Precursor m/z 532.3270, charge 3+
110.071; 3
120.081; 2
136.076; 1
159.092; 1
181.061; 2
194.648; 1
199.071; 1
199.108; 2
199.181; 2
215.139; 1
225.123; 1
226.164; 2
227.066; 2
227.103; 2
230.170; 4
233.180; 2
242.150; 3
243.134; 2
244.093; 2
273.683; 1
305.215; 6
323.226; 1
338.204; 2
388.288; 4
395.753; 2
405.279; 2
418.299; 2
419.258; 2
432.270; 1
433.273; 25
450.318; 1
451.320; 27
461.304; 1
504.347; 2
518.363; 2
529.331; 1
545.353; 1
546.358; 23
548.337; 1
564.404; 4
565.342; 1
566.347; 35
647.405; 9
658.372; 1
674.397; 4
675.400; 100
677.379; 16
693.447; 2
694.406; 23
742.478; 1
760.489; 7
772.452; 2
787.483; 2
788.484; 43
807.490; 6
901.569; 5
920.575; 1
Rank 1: [+304.2071]-QLEILQDK[+304.2071], very high
Precursor mass error: +0.3 ppm
Matched intensity: 85%
Cleavages seen: 7 of 7
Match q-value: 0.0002
Protein's organism: Rattus norvegicus
Neutral mass: 1593.959 Da
Order not shown by the fragments: none
Matched peaks:
110.071; 3 <unknown>
120.081; 2 <unknown>
136.076; 1 <unknown>
159.092; 1 <unknown>
181.061; 2 <unknown>
194.648; 1 <unknown>
199.071; 1 <unknown>
199.108; 2 <unknown>
199.181; 2 <unknown>
215.139; 1 <int. LE-CO>
225.123; 1 <int. LE-H2O>
226.164; 2 <y1++>
227.066; 2 <unknown>
227.103; 2 <unknown>
230.170; 4 <unknown>
233.180; 2 <unknown>
242.150; 3 <int. LQ>
243.134; 2 <int. LE>
244.093; 2 <int. QD>
273.683; 1 <unknown>
305.215; 6 <whole tag>
323.226; 1 <unknown>
338.204; 2 <unknown>
388.288; 4 <unknown>
395.753; 2 <unknown>
405.279; 2 <a1+>
418.299; 2 <unknown>
419.258; 2 <unknown>
432.270; 1 <unknown>
433.273; 25 <b1+>
450.318; 1 <unknown>
451.320; 27 <y1+>
461.304; 1 <unknown>
504.347; 2 <unknown>
518.363; 2 <a2+>
529.331; 1 <b2-NH3+>
545.353; 1 <unknown>
546.358; 23 <b2+>
548.337; 1 <y2-H2O+>
564.404; 4 <unknown>
565.342; 1 <unknown>
566.347; 35 <y2+>
647.405; 9 <a3+>
658.372; 1 <b3-NH3+>
674.397; 4 <unknown>
675.400; 100 <b3+>
677.379; 16 <y3-NH3+>
693.447; 2 <unknown>
694.406; 23 <y3+>
742.478; 1 <unknown>
760.489; 7 <a4+>
772.452; 2 <unknown>
787.483; 2 <unknown>
788.484; 43 <b4+>
807.490; 6 <y4+>
901.569; 5 <b5+>
920.575; 1 <y5+>

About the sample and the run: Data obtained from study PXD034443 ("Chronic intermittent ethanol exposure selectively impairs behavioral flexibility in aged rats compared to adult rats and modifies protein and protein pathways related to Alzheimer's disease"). The sample comes from Rattus norvegicus. The sample: material: hippocampus; time: young adult (8 weeks old at start); tmt mix: ethanol gavage and water gavage rats; fraction: 3. Proteins were subjected to digestion with trypsin. The mass spectrometer used for acquisition was Q Exactive HF.